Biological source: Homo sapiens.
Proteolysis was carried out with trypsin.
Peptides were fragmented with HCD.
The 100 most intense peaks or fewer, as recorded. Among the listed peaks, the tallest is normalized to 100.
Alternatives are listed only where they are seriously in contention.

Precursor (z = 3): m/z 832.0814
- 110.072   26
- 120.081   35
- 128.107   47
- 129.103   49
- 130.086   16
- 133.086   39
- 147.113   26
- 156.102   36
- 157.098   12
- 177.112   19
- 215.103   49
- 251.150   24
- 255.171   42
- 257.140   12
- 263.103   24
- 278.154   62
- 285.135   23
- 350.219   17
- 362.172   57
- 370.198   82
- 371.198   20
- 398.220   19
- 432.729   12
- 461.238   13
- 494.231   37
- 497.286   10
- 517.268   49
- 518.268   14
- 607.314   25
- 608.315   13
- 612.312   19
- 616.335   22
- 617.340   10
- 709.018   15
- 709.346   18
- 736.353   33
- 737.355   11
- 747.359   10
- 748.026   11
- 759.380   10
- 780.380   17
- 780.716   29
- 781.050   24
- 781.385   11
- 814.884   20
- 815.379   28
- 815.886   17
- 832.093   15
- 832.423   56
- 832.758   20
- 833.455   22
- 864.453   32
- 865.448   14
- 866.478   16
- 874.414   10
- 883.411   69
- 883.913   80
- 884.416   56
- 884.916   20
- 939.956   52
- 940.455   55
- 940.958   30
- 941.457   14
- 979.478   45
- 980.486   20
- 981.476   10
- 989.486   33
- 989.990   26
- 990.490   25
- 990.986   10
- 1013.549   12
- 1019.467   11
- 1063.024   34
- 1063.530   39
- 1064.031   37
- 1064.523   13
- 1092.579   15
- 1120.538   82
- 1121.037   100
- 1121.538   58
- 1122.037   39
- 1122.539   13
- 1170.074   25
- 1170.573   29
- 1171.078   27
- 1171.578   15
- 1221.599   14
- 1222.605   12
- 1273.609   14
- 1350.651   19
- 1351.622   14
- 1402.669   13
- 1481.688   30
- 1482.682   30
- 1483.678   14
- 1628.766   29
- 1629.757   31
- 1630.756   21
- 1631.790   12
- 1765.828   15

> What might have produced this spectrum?
[Acetyl]-LVDFVIHFMEEIDKEISEMK
How sure: very high, 99%

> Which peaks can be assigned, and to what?
147.113 is y1, 278.154 is y2, 494.231 is y4, 607.314 is y5, 736.353 is y6, 864.453 is y7, 432.729 is y7²⁺, 979.478 is y8, 1221.599 is y10, 1350.651 is y11, 1481.688 is y12, 1628.766 is y13, 814.884 is y13²⁺, 1765.828 is y14, 883.411 is y14²⁺, 939.956 is y15²⁺, 989.486 is y16²⁺, 1063.024 is y17²⁺, 709.018 is y17³⁺, 1120.538 is y18²⁺, 747.359 is y18³⁺, 1170.074 is y19²⁺, 780.380 is y19³⁺, 156.102 is b1, 255.171 is b2, 370.198 is b3, 517.268 is b4, 616.335 is b5, 866.478 is b7, 1013.549 is b8, 1402.669 is b11, 129.103 is y1-H2O, 130.086 is y1-NH3, 874.414 is y14-H2O²⁺, 128.107 is a1, 215.103 is internal VD, 251.150 is internal IH, 257.140 is internal HF-CO, 263.103 is internal DF, 285.135 is internal HF, 350.219 is internal VIH, 362.172 is internal VDF, 398.220 is internal IHF, 461.238 is internal VDFV, 497.286 is internal FVIH, 110.072 is imm(H), 120.081 is imm(F), 371.198 is b3 isotope, 518.268 is b4 isotope, 608.315 is y5 isotope, 617.340 is b5 isotope, 709.346 is y17³⁺ isotope, 737.355 is y6 isotope, 780.716 is y19³⁺ isotope, 781.050 is y19³⁺ 2nd isotope, 781.385 is y19³⁺ 3rd isotope, 815.379 is y13²⁺ isotope, 815.886 is y13²⁺ 2nd isotope, 883.913 is y14²⁺ isotope, 884.416 is y14²⁺ 2nd isotope, 884.916 is y14²⁺ 3rd isotope, 940.455 is y15²⁺ isotope, 940.958 is y15²⁺ 2nd isotope, 941.457 is y15²⁺ 3rd isotope, 980.486 is y8 isotope, 989.990 is y16²⁺ isotope, 990.490 is y16²⁺ 2nd isotope, 990.986 is y16²⁺ 3rd isotope, 1063.530 is y17²⁺ isotope, 1064.031 is y17²⁺ 2nd isotope, 1064.523 is y17²⁺ 3rd isotope, 1121.037 is y18²⁺ isotope, 1121.538 is y18²⁺ 2nd isotope, 1122.037 is y18²⁺ 3rd isotope, 1170.573 is y19²⁺ isotope, 1171.078 is y19²⁺ 2nd isotope, 1171.578 is y19²⁺ 3rd isotope, 1222.605 is y10 isotope, 1482.682 is y12 isotope, 1483.678 is y12 2nd isotope, 1629.757 is y13 isotope, 1630.756 is y13 2nd isotope